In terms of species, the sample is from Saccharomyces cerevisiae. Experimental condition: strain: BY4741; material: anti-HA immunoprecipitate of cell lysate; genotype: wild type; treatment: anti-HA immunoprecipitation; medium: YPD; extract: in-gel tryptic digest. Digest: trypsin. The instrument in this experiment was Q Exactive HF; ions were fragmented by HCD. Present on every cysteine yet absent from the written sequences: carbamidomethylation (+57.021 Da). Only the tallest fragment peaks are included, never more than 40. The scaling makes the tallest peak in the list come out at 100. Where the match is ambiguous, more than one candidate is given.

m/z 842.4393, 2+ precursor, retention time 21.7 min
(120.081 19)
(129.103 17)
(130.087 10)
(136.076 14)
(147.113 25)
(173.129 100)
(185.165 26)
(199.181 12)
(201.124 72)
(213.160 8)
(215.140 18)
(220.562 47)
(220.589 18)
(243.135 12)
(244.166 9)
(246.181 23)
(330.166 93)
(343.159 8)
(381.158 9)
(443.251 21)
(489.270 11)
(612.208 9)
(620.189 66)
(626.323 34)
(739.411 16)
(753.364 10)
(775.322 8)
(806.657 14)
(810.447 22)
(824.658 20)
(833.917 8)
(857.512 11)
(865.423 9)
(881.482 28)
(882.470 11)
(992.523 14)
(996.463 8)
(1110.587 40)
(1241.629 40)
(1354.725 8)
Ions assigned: 173.129 is a2, 330.166 is b3, 201.124 is b2, 1241.629 is y11, 1110.587 is y10, 626.323 is y5, 881.482 is y8, 147.113 is y1, 246.181 is y2, 810.447 is y7, 443.251 is b4, 215.140 is int EI-CO, 129.103 is y1-H2O, 739.411 is y6, 992.523 is y9-NH3, 243.135 is int EI, 489.270 is y4, 130.087 is y1-NH3, 343.159 is int QDV, 1354.725 is y12
Candidate: TVEIMTQAALHQDVK, probability 99%
Modified residues: none
Formula: C72H122N20O24S
Precursor mass error: -1.3 ppm
Share of listed intensity explained: 64%
Bond coverage: 11 of 14
Source protein: Protein SDA1 (SDA1, P53313)
Residues: 240-254
Observed mass: 1682.864 Da
Residues whose order the peaks leave open: T1-V2, T6-Q7, Q12-D13